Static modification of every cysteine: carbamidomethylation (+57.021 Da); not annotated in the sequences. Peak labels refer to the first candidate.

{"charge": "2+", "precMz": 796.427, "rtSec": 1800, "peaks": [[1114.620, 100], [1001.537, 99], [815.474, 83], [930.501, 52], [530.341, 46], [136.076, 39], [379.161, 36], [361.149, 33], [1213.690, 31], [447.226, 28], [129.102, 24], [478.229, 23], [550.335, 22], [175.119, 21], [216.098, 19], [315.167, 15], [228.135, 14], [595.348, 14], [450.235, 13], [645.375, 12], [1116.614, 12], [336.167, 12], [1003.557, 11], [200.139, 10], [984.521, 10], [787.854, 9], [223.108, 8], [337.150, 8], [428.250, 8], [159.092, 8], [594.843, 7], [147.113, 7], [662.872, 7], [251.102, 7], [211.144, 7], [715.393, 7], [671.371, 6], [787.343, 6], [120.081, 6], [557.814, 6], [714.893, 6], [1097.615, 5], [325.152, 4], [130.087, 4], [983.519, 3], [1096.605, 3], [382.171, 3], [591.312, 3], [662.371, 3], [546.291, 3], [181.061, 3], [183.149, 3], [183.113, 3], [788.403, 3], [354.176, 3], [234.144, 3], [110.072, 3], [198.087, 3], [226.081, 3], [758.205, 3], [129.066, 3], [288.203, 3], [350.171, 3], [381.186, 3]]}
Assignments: 136.076 is immonium Y, 175.119 is y1, 198.087 is int. SQ-18, 200.139 is int. QV-28, 216.098 is int. SQ, 223.108 is a2, 228.135 is int. QV, 251.102 is b2, 288.203 is y2, 315.167 is int. SQV, 361.149 is b3-18, 379.161 is b3, 428.250 is int. SQVL, 450.235 is a4, 478.229 is b4, 530.341 is y4, 557.814 is y10^2, 591.312 is b5, 662.371 is y12-18^2, 671.371 is y12^2, 714.893 is y13^2, 715.393 is y13^2 13C, 815.474 is y7, 930.501 is y8, 983.519 is y9-18, 1001.537 is y9, 1096.605 is y10-18, 1114.620 is y10, 1213.690 is y11
Plausible peptides:
1. YSQVLAN(+0.98)GLDNKLR	very high, 99%
Calculated monoisotopic mass: 1590.8366 Da
Bond coverage: 10 of 13
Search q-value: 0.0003
Taxon: Homo sapiens
Residues the ladder does not order: G8-D10, N11-K12

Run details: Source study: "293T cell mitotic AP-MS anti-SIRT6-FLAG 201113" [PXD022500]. Species sampled: Homo sapiens. Recorded for this sample: strain: HEK293T; material: cells; treatment: paclitaxel (mitotic arrest); time: mitosis; medium: DMEM with 10% fetal bovine serum; extract: anti-FLAG immunoprecipitation, in-gel digest. Proteins were cut into peptides with trypsin. Fragmentation by HCD; spectra measured on Q Exactive HF.